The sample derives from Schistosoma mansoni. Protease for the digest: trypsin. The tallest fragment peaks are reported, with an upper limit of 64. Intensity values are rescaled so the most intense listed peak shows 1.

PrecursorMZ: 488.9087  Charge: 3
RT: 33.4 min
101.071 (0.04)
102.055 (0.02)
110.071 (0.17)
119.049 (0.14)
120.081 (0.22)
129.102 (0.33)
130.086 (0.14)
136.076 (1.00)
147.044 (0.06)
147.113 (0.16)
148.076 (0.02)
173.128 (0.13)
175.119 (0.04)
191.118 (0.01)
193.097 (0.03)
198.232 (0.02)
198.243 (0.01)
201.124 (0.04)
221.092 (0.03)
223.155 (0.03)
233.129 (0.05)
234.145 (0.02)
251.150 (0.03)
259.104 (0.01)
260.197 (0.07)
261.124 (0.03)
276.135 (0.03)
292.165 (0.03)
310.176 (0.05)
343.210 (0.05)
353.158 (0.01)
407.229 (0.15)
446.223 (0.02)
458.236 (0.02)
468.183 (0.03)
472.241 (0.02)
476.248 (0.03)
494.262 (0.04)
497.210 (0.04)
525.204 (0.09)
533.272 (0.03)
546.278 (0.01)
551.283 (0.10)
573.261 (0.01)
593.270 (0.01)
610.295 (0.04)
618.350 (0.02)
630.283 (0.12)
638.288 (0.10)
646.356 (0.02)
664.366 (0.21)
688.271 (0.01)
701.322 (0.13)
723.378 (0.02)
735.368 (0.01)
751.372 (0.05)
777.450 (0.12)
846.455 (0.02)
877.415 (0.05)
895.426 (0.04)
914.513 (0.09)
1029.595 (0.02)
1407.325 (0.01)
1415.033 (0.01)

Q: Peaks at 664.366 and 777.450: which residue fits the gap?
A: Observed difference: 113.084. Matching residue: leucine or isoleucine (L/I). Residue mass: 113.084.

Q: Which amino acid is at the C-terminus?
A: It is lysine (K).

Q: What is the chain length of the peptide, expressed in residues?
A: 13 residues in total.

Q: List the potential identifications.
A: YGDSQHIIGSPYK [0.99]

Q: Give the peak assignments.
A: 101.07 immonium Q, 110.07 immonium H, 129.10 y1-18, 130.09 y1-17, 136.08 immonium Y, 147.11 y1, 193.10 a2, 221.09 b2, 223.16 internal HI-28, 233.13 internal PY-28, 251.15 internal HI, 261.12 internal PY, 292.17 y2-18, 310.18 y2, 353.16 internal SQH, 407.23 y3, 468.18 internal DSQH, 476.25 y4-18, 494.26 y4, 533.27 y5-18, 551.28 y5, 646.36 y6-18, 664.37 y6, 688.27 b6, 777.45 y7, 914.51 y8

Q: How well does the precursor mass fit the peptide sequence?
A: The computed m/z is 488.9088; the error is therefore -0.2 ppm.